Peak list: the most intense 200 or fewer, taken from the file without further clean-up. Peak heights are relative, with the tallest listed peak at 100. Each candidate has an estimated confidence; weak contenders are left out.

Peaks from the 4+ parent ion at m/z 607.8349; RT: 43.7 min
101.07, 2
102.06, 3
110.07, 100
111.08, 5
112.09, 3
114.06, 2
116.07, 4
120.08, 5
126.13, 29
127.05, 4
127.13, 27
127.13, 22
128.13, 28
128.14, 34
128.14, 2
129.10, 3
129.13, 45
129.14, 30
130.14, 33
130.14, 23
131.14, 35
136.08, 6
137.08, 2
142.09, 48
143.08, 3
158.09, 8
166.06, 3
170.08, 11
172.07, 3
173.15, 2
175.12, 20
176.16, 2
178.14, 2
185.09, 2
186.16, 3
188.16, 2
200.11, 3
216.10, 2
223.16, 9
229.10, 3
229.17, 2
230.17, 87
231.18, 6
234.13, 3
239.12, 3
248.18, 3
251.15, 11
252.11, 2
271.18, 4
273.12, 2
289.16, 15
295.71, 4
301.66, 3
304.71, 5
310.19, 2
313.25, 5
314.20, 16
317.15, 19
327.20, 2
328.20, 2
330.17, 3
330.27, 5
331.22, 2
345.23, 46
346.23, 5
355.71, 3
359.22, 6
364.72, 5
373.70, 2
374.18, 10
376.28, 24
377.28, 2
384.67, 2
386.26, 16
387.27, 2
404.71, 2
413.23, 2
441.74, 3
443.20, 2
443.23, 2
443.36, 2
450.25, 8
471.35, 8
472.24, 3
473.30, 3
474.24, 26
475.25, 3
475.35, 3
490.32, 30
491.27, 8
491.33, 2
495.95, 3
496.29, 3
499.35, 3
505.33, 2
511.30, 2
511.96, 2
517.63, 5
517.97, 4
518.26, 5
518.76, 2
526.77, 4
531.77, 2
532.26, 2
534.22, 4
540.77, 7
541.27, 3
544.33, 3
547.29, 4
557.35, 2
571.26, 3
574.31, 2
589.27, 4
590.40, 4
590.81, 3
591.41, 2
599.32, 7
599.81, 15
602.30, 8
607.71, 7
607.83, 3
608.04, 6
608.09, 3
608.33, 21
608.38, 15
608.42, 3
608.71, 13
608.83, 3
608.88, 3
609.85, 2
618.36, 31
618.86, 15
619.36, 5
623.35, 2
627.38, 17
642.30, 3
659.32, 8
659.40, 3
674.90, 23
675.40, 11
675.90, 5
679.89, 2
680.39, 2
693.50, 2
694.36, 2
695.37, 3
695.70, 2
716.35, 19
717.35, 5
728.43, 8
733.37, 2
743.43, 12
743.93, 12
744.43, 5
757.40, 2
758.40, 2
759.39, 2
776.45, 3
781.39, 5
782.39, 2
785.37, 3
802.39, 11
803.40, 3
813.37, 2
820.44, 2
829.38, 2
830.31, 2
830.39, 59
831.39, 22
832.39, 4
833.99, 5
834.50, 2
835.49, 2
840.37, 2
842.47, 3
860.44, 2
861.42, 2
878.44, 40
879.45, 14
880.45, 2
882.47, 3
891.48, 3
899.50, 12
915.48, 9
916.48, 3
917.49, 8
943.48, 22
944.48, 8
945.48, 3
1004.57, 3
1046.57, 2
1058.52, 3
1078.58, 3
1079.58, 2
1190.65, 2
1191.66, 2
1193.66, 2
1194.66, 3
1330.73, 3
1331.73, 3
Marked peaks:
* 101.07 = imm Q
* 102.06 = imm E
* 110.07 = imm H
* 111.08 = imm H+i
* 112.09 = imm R-17
* 120.08 = imm F
* 126.13 = reporter
* 127.13 = reporter
* 127.13 = reporter
* 128.13 = reporter
* 128.14 = reporter
* 128.14 = reporter
* 129.13 = reporter
* 129.14 = reporter
* 130.14 = reporter
* 130.14 = reporter
* 131.14 = reporter
* 158.09 = y1-17
* 172.07 = internal GN
* 175.12 = y1
* 185.09 = internal PS
* 223.16 = internal IH-28
* 229.10 = internal GGN
* 230.17 = whole tag
* 231.18 = whole tag+i
* 251.15 = internal IH
* 271.18 = y2-17
* 328.20 = y3-17
* 331.22 = a1
* 345.23 = y3
* 346.23 = y3+i
* 359.22 = b1
* 443.23 = y4-17
* 443.36 = internal LK(+229.16)-28
* 471.35 = internal LK(+229.16)
* 474.24 = b2
* 475.25 = b2+i
* 495.95 = y11^3
* 496.29 = y11^3+i
* 517.63 = b10^3
* 517.97 = b10^3+i
* 531.77 = b8-18^2
* 532.26 = b8-17^2
* 534.22 = internal PSFSD
* 540.77 = b8^2
* 541.27 = b8^2+i
* 547.29 = y5
* 574.31 = a3
* 602.30 = b3
* 607.83 = parent^4
* 608.09 = parent^4+i
* 608.42 = internal HLK(+229.16)
* 609.85 = y9-17^2
* 618.36 = y9^2
* 618.86 = y9^2+i
* 619.36 = y9^2+2i
* 642.30 = b4-17
* 659.32 = b4
* 674.90 = y10^2
* 675.40 = y10^2+i
* 675.90 = y10^2+2i
* 694.36 = y6
* 695.37 = b15^3
* 695.70 = b15^3+i
* 716.35 = b5
* 717.35 = b5+i
* 743.43 = y11^2
* 743.93 = y11^2+i
* 744.43 = y11^2+2i
* 781.39 = y7
* 782.39 = y7+i
* 802.39 = a6
* 803.40 = a6+i
* 813.37 = b6-17
* 830.39 = b6
* 831.39 = b6+i
* 832.39 = b6+2i
* 860.44 = y8-18
* 861.42 = y8-17
* 878.44 = y8
* 879.45 = y8+i
* 880.45 = y8+2i
* 915.48 = a7
* 916.48 = a7+i
* 943.48 = b7
* 944.48 = b7+i
ID: (+229.16)-EDQGGNIHLK(+229.16)PSFSDGLR (99%)
PTMs: a TMT 6/10/11-plex tag on the N-terminus and a TMT 6/10/11-plex tag on K10; Calculated monoisotopic mass: 2427.2912 Da; Error: +7.9 ppm; Share of listed intensity explained: 66%; Source protein: Integrin beta-4 (Itgb4, A2A863); Location: 430-447; Observed mass: 2427.310 Da

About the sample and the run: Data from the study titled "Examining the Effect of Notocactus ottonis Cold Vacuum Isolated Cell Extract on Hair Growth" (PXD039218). Skin proteins extracted, FASP trypsin digestion, TMT 10-plex labelling, basic pH reversed-phase stage-tip fractionation into 12 fractions, LC-MS/MS on Q Exactive. Conditions of this sample: organism: Mus musculus; material: skin; treatment: vehicle (propylene glycol, ethanol, water); time: 1 week; fraction: 4. The digesting enzyme was trypsin. MS/MS on Q Exactive, fragmentation by HCD.